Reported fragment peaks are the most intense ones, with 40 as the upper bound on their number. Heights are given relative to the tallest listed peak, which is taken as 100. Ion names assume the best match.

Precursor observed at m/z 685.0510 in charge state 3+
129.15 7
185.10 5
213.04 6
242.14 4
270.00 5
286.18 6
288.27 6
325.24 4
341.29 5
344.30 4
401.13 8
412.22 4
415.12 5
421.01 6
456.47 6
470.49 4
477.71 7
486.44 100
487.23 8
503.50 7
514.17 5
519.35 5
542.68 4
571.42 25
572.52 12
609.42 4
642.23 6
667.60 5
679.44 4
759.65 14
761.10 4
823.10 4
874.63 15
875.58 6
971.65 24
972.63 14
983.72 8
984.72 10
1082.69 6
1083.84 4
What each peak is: 288.27 = y2 +LR; 401.13 = y3 +I; 571.42 = y5 +GI; 759.65 = y7 +GM; 874.63 = y8 +D; 971.65 = y9 +P; 486.44 = y9^2; 242.14 = b2 +LK; 470.49 = b4 +EV; 983.72 = b9; 1082.69 = b10 +V; 667.60 = b13-18^2; 572.52 = y5 iso1; 875.58 = y8 iso1; 972.63 = y9 iso1; 1083.84 = b10 iso1
Rank 1: LKEVVADLDVPDGMGIILR
Confidence in the match: almost certain
PTMs: none | Chemical formula: C91H157N23O28S | Explained intensity: 66% | Backbone bonds with an ion: 9 of 18 | Taxon: Methylorubrum extorquens | Precursor neutral mass: 2052.131 Da | Stretches of unproven order: L1-K2, E3-V4, V5-D9, G13-M14, G15-I16, L18-R19

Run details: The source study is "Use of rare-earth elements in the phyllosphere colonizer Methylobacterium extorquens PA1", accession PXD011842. organism=Methylorubrum extorquens PA1. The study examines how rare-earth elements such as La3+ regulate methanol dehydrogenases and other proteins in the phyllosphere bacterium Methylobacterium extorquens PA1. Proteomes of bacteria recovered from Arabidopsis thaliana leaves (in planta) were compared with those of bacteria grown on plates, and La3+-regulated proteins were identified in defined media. Digestion of the proteins employed trypsin. Precursors were fragmented using HCD; instrument: Orbitrap Fusion. Fragments were measured at unit resolution, so match them within 0.5 m/z.